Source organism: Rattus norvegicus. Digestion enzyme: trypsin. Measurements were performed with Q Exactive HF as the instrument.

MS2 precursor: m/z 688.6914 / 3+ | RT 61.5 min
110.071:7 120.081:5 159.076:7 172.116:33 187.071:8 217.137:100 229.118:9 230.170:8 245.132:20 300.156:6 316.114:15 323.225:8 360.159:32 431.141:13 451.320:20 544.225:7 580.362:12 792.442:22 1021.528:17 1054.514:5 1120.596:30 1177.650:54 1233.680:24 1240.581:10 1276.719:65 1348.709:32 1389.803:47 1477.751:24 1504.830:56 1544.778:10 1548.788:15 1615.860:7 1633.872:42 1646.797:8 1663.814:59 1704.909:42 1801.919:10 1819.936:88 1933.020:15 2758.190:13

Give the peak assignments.
159.076 int. GT; 187.071 int. DA; 217.137 a2; 229.118 int. LD; 245.132 b2; 300.156 int. LDA; 316.114 int. DAE; 360.159 b3; 431.141 int. DAED; 451.320 y1; 580.362 y2; 792.442 y4; 1177.650 y8; 1276.719 y9; 1389.803 y10; 1504.830 y11; 1615.860 y12-H2O; 1633.872 y12; 1704.909 y13; 1801.919 y14-H2O; 1819.936 y14; 1933.020 y15

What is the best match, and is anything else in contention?
MLDAEDIVGTARPDEK[TMTpro], 0.99

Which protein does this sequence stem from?
Alpha-actinin-1 (Actn1, Q9Z1P2), residues 221 to 236 (not unique: other genes encoding it, 1).

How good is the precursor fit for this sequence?
Taking 688.6916 as the calculated m/z, the error equals -0.3 ppm.